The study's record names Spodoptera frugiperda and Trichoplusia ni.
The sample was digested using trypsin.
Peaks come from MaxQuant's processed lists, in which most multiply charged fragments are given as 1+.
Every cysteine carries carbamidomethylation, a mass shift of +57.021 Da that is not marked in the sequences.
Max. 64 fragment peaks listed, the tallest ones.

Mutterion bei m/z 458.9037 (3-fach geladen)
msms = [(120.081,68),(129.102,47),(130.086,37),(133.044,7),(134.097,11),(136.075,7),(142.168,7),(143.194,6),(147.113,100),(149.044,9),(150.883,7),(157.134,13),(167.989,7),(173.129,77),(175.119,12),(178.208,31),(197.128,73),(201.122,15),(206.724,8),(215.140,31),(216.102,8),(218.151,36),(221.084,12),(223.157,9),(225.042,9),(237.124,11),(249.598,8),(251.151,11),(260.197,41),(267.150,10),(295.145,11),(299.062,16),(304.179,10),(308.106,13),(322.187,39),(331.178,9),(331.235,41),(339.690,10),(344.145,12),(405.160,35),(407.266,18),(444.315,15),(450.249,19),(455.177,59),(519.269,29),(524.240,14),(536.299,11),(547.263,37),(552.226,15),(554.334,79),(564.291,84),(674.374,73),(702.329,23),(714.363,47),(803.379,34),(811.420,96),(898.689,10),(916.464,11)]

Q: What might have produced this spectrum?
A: ALHQNPCFFIK (0.99)

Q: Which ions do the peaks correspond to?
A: 120.081 is immonium F | 129.102 is y1-H2O+ | 130.086 is y1-NH3+ | 133.044 is immonium C(cam) | 147.113 is y1+ | 157.134 is a2+ | 223.157 is internal-LH-CO | 251.151 is internal-LH | 260.197 is y2+ | 267.150 is internal-FF-CO | 295.145 is internal-FF | 304.179 is b3-H2O+ | 308.106 is internal-CF | 322.187 is b3+ | 331.178 is b6++ | 405.160 is internal-PCF | 407.266 is y3+ | 450.249 is b4+ | 455.177 is internal-CFF | 536.299 is a5+ | 547.263 is b5-NH3+ | 552.226 is internal-PCFF | 554.334 is y4+ | 564.291 is b5+ | 714.363 is y5+ | 811.420 is y6+